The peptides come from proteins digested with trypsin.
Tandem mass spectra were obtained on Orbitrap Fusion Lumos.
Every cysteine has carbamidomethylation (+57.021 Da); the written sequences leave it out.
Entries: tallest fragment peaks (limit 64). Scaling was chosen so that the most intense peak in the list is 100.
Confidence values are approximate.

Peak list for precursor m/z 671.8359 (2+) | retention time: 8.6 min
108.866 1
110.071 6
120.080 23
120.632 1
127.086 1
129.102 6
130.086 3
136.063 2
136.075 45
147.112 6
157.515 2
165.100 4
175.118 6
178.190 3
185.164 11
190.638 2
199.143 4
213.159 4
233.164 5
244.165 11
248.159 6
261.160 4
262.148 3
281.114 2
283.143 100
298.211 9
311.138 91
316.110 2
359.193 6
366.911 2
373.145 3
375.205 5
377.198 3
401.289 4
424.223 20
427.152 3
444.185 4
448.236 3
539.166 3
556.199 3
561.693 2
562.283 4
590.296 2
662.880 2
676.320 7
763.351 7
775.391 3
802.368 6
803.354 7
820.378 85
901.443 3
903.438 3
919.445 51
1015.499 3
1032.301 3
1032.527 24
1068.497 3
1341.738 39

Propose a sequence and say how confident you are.
YFLVGSNNAETK, 0.99

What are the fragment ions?
* 283.143 = a2
* 311.138 = b2
* 820.378 = y8
* 919.445 = y9
* 136.075 = Imm-Y
* 1032.527 = y10
* 120.080 = Imm-F
* 424.223 = b3
* 185.164 = int LV-CO
* 763.351 = y7
* 803.354 = y8-NH3
* 676.320 = y6
* 147.112 = y1
* 359.193 = y3-H2O
* 248.159 = y2
* 129.102 = y1-H2O
* 802.368 = y8-H2O
* 233.164 = int FL-CO
* 562.283 = y5
* 213.159 = int LV
* 261.160 = int FL
* 901.443 = y9-H2O
* 448.236 = y4
* 1015.499 = y10-NH3
* 377.198 = y3
* 373.145 = int GSNN
* 130.086 = y1-NH3
* 590.296 = y11++